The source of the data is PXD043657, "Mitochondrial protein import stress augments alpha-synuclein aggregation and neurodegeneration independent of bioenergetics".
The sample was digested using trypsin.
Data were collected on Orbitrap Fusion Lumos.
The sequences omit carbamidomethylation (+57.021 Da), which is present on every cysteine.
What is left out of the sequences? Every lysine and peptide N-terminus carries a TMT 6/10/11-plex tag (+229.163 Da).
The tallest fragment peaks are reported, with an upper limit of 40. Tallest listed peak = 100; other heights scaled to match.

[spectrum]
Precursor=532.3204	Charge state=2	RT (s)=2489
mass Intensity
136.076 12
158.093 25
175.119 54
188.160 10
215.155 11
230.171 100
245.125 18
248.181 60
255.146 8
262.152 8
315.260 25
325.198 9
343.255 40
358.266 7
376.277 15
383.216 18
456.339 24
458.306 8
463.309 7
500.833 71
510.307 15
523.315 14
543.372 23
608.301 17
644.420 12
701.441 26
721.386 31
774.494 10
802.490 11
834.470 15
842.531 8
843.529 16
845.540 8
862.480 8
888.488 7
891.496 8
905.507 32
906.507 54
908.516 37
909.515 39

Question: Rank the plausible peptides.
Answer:
1) LLSTGTSR (99%)

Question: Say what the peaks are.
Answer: 175.119 y1 +R, 262.152 y2 +S, 608.301 y6, 721.386 y7 +L, 343.255 b1 +L, 456.339 b2 +L, 543.372 b3 +S, 644.420 b4 +T, 701.441 b5 +G, 802.490 b6 +T, 158.093 y1-NH3, 245.125 y2-NH3, 315.260 a1, 774.494 a6, 523.315 p-H2O^2, 230.171 intact tag

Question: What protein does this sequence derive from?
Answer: Coronin-2A (Coro2a, Q8C0P5), residues 237 to 244.